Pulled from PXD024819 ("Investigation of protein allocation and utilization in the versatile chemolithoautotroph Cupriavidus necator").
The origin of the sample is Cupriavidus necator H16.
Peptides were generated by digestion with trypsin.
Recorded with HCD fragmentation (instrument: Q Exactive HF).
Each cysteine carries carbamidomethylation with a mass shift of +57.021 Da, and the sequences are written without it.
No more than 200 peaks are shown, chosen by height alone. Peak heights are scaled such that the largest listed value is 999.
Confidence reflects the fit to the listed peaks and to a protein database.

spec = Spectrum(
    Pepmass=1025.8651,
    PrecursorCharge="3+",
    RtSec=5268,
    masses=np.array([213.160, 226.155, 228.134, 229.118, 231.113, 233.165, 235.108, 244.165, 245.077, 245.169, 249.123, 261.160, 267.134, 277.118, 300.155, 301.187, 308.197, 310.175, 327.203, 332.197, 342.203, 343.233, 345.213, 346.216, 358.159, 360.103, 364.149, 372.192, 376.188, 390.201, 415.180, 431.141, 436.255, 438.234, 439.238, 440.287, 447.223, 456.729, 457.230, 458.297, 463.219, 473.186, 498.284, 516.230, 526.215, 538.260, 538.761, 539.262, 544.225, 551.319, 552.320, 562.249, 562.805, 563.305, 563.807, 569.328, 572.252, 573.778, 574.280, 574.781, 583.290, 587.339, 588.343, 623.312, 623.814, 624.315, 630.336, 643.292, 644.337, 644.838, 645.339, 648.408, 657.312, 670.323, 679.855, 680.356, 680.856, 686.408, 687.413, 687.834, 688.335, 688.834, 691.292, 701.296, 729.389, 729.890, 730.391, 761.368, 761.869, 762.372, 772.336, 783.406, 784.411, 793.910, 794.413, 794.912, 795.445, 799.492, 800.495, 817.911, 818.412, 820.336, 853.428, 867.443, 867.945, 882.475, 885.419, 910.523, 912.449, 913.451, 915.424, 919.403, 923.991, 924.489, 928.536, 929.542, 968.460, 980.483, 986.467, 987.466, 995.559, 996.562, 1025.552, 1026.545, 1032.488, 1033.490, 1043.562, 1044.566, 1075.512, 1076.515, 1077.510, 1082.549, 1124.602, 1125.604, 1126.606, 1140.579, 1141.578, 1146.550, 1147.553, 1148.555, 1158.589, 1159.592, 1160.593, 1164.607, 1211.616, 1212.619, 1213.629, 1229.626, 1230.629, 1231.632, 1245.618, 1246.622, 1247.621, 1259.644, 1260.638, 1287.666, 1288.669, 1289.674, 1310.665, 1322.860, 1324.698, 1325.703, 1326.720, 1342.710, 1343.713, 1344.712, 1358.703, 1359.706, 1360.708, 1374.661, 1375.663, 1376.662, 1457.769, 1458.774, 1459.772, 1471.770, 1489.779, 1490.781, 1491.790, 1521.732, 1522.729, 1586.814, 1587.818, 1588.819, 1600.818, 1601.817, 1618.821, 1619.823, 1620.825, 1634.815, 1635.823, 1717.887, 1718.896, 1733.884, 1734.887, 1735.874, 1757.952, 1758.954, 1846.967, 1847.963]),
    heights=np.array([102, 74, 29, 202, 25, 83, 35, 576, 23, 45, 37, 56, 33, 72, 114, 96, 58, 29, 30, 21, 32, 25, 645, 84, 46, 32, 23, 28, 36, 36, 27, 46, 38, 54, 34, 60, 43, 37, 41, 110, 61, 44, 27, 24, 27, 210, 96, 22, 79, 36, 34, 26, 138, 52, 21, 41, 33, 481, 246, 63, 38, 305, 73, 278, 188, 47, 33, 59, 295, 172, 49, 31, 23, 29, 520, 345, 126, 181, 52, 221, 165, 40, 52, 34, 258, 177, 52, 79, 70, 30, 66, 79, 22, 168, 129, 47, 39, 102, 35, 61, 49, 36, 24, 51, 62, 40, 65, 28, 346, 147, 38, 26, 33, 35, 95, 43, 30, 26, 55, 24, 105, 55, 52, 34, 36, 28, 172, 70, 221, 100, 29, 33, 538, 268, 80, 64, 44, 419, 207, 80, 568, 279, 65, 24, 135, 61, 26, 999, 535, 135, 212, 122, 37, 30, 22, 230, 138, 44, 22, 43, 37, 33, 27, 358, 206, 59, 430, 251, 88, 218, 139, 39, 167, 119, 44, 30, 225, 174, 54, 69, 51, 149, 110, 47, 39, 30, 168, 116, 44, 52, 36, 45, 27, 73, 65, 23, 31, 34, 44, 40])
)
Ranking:
  LVPPIQM(ox)SLEYAVEFIADDELVELTPK: 99%
Modified residues: oxidation on M7
Formula: C141H223N29O45S
Precursor mass error: -1.3 ppm
Explained intensity: 56%
Taxon: Cupriavidus necator
Neutral mass: 3074.573 Da
Peak identities: 213.160 is b2 | 226.155 is y2-H2O | 229.118 is internal-VE | 233.165 is internal-FI-CO | 235.108 is internal-YA | 244.165 is y2 | 245.077 is internal-DE | 245.169 is y2 M+1 | 249.123 is internal-EF-CO | 261.160 is internal-FI | 277.118 is internal-EF | 300.155 is internal-AVE | 308.197 is internal-PPI | 327.203 is y3-H2O | 332.197 is internal-FIA | 342.203 is internal-ELV | 345.213 is y3 | 346.216 is y3 M+1 | 358.159 is internal-DEL | 360.103 is internal-DDE | 364.149 is internal-EYA | 372.192 is internal-EFI-H2O | 376.188 is internal-VEF | 390.201 is internal-EFI | 415.180 is internal-IADD | 431.141 is internal-ADDE | 436.255 is internal-PPIQ | 440.287 is y4-H2O | 447.223 is internal-AVEF | 457.230 is internal-DELV | 458.297 is y4 | 463.219 is internal-EYAV | 473.186 is internal-DDEL | 569.328 is y5-H2O | 583.290 is internal-PPIQM(ox) | 587.339 is y5 | 588.343 is y5 M+1 | 648.408 is b6 | 670.323 is internal-PPIQM(ox)S | 686.408 is y6 | 687.413 is y6 M+1 | 795.445 is b7 | 799.492 is y7 | 800.495 is y7 M+1 | 882.475 is b8 | 910.523 is y8-H2O | 928.536 is y8 | 929.542 is y8 M+1 | 995.559 is b9 | 996.562 is b9 M+1 | 1043.562 is y9 | 1044.566 is y9 M+1 | 1124.602 is b10 | 1125.604 is b10 M+1 | 1126.606 is b10 M+2 | 1140.579 is y10-H2O | 1141.578 is y10-H2O M+1 | 1158.589 is y10 | 1159.592 is y10 M+1 | 1160.593 is y10 M+2 | 1211.616 is y11-H2O | 1212.619 is y11-H2O M+1 | 1213.629 is y11-H2O M+2 | 1229.626 is y11 | 1230.629 is y11 M+1 | 1231.632 is y11 M+2 | 1287.666 is b11 | 1288.669 is b11 M+1 | 1289.674 is b11 M+2 | 1324.698 is y12-H2O | 1325.703 is y12-H2O M+1 | 1342.710 is y12 | 1343.713 is y12 M+1 | 1344.712 is y12 M+2 | 1358.703 is b12 | 1359.706 is b12 M+1 | 1360.708 is b12 M+2 | 1457.769 is b13 | 1458.774 is b13 M+1 | 1459.772 is b13 M+2 | 1471.770 is y13-H2O | 1489.779 is y13 | 1490.781 is y13 M+1 | 1491.790 is y13 M+2 | 1586.814 is b14 | 1587.818 is b14 M+1 | 1588.819 is b14 M+2 | 1600.818 is y14-H2O | 1601.817 is y14-H2O M+1 | 1618.821 is y14 | 1619.823 is y14 M+1 | 1620.825 is y14 M+2 | 1717.887 is y15 | 1718.896 is y15 M+1 | 1733.884 is b15 | 1734.887 is b15 M+1 | 1846.967 is b16 | 1847.963 is b16 M+1